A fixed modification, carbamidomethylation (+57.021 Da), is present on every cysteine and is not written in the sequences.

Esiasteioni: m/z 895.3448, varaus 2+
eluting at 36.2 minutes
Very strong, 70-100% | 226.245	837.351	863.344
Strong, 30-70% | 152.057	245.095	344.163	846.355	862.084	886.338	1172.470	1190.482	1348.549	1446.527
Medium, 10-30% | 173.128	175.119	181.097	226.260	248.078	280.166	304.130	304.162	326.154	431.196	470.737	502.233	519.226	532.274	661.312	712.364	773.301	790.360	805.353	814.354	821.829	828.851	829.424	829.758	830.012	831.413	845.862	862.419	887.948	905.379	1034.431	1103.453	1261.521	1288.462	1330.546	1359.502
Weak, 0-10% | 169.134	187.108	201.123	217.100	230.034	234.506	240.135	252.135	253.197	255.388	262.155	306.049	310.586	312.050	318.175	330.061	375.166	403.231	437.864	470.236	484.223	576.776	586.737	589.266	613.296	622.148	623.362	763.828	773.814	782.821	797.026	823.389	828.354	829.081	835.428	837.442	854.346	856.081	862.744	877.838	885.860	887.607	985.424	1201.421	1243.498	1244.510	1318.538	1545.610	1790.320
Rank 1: M[Oxidation]PVSASS[Phospho]EDEEEVER, 99%
Molecular formula: C67H109N18O35PS
Monoisotopic mass: 1788.6761 Da
Mass error: -0.6 ppm
Backbone bonds with an ion: 14 of 14
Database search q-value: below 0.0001
Identified fragments: 175.119 [y1]; 181.097 [b2-CH4SO]; 217.100 [a2]; 245.095 [b2]; 280.166 [b3-CH4SO]; 304.162 [y2]; 326.154 [b3-H2O]; 344.163 [b3]; 403.231 [y3]; 431.196 [b4]; 484.223 [b5-H2O]; 502.233 [b5]; 532.274 [y4]; 589.266 [b6]; 661.312 [y5]; 773.301 [y13++]; 790.360 [y6]; 821.829 [y14++]; 846.355 [prec-H3PO4++]; 863.344 [prec-CH4SO++]; 886.338 [prec-H2O++]; 905.379 [y7]; 1034.431 [y8]; 1103.453 [y9-H3PO4]; 1190.482 [y10-H3PO4]; 1201.421 [y9]; 1261.521 [y11-H3PO4]; 1288.462 [y10]; 1348.549 [y12-H3PO4]; 1359.502 [y11]; 1446.527 [y12]; 1545.610 [y13]

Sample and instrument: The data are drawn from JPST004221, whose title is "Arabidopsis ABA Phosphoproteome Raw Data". The material is from Arabidopsis thaliana. The study tracks how the Arabidopsis phosphoproteome responds to abscisic acid over time in shoots and roots. Two-week-old wild-type Col-0 seedlings were treated with 50 µM ABA for 0, 15, 30 and 90 min, with three independent biological replicates per condition. The sample: strain: Col-0; genotype: wild type; material: root; treatment: abscisic acid (ABA); dose: 50 µM; time: 0 min; extract: phosphopeptide enrichment (HAMMOC). Proteolysis was carried out with trypsin. Mass spectrometer Q Exactive, fragmentation HCD.